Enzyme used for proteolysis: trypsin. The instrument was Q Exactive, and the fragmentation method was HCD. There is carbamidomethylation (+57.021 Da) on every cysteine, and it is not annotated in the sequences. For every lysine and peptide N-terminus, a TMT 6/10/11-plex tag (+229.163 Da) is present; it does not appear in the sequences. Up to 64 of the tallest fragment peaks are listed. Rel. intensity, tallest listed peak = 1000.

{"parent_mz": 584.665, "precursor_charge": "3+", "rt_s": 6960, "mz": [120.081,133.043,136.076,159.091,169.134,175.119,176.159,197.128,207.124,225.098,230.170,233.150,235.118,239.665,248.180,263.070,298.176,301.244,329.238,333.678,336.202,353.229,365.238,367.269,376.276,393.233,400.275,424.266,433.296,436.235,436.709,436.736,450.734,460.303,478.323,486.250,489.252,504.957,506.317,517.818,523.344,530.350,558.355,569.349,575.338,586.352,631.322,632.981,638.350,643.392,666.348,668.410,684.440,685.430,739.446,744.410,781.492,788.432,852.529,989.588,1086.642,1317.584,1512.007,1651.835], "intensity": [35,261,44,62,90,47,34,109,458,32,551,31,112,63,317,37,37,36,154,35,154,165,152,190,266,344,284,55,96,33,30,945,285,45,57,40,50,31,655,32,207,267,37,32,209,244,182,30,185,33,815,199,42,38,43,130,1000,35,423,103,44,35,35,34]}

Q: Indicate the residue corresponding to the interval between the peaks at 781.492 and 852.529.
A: The spacing of 71.037 matches alanine (A), whose residue mass is 71.037.

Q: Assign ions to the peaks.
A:
233.150 y2 +TL
684.440 y6
781.492 y7 +P
852.529 y8 +A
989.588 y9 +H
1086.642 y10 +P
393.233 b1 +Y
506.317 b2 +I
666.348 b3 +C
450.734 b5 2+ +PH
486.250 b6 2+ +A
365.238 a1
478.323 a2
638.350 a3
298.176 internal-PVT
353.229 internal-PVR
424.266 internal-APVR
133.043 C(cam) immonium
136.076 Y immonium
230.170 tag ion

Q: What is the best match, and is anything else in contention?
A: YICPHAPVRPVTL
Estimated confidence: high, 99%
Runners-up: none close